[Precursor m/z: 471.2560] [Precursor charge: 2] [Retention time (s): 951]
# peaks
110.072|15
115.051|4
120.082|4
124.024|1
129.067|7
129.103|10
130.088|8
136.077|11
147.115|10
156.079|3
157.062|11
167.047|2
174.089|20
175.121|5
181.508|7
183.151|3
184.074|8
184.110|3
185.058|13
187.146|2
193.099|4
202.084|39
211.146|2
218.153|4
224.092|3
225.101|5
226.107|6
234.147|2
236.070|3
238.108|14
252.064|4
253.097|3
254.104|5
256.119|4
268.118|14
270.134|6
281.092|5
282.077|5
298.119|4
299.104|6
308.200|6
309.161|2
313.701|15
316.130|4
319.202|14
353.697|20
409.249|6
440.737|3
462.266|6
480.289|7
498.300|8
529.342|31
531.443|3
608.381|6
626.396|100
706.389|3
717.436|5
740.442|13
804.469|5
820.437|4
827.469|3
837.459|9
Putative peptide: NSNPPITAK
Match confidence: secure, 99%
Modified residues: none
Chemical formula: C40H68N12O14
Calculated monoisotopic mass: 940.4978 Da
Precursor mass error: -0.4 ppm
Intensity explained: 60%
Neutral mass: 940.497 Da
Residues whose order the peaks leave open: P5-I6
Labelled peaks: 129.103 -> y1-H2O+, 130.088 -> y1-NH3+, 147.115 -> y1+, 174.089 -> a2+, 183.151 -> internal PI-CO, 184.074 -> b2-H2O+, 185.058 -> b2-NH3+, 202.084 -> b2+, 211.146 -> internal PI, 218.153 -> y2+, 298.119 -> b3-H2O+, 299.104 -> b3-NH3+, 308.200 -> internal PPI, 309.161 -> internal NPP, 313.701 -> y6++, 316.130 -> b3+, 319.202 -> y3+, 409.249 -> internal PPIT, 480.289 -> internal PPITA, 529.342 -> y5+, 608.381 -> y6-H2O+, 626.396 -> y6+, 740.442 -> y7+, 827.469 -> y8+

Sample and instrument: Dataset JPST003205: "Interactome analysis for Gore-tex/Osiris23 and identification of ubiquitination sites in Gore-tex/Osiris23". The specimen is from Drosophila melanogaster. Peptides were produced with trypsin as the protease.